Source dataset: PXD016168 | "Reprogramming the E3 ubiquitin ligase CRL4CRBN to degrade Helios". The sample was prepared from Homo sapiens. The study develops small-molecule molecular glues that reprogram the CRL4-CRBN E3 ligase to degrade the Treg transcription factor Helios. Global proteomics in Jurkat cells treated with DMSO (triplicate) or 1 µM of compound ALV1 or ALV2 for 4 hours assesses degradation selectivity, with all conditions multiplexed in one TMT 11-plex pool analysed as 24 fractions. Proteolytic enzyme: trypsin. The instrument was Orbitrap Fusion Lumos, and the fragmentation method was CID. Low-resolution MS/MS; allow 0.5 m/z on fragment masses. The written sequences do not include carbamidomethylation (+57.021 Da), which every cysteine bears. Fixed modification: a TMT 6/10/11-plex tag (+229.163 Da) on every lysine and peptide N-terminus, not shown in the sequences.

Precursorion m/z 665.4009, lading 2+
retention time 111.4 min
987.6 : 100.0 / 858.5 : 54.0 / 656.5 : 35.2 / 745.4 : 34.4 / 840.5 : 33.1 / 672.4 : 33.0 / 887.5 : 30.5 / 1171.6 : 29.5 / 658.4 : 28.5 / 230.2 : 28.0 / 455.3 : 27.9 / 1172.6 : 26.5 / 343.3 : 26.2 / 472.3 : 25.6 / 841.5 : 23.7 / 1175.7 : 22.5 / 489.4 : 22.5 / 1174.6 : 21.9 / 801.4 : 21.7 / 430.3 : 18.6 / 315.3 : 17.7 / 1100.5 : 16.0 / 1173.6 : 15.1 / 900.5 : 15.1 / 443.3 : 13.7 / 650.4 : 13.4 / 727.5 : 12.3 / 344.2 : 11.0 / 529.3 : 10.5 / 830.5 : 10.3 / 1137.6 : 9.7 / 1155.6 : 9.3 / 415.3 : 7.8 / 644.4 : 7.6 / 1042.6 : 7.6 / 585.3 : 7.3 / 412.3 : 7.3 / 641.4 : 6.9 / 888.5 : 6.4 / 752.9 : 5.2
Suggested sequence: ISVESIPSLR (near certain, 99%)
PTMs: only the fixed ones | Formula: C56[13C]4H105N14[15N]O18 | Matched intensity: 65% | Source protein: Nuclear receptor corepressor 1 (NCOR1, O75376) | Organism: Homo sapiens | Observed mass: 1328.787 Da | Stretches of unproven order: P7-S8
Peak annotations:
* 987.6 = y9
* 858.5 = b6
* 656.5 = prec-18(2+)
* 745.4 = b5
* 840.5 = b6-18
* 672.4 = y6
* 658.4 = b4
* 455.3 = y4-17
* 343.3 = b1
* 472.3 = y4
* 801.4 = y7
* 430.3 = b2
* 315.3 = a1
* 900.5 = y8
* 727.5 = b5-18
* 529.3 = b3
* 830.5 = a6
* 1137.6 = b9-18
* 1155.6 = b9
* 1042.6 = b8
* 585.3 = y5
* 412.3 = b2-18
* 641.4 = b4-17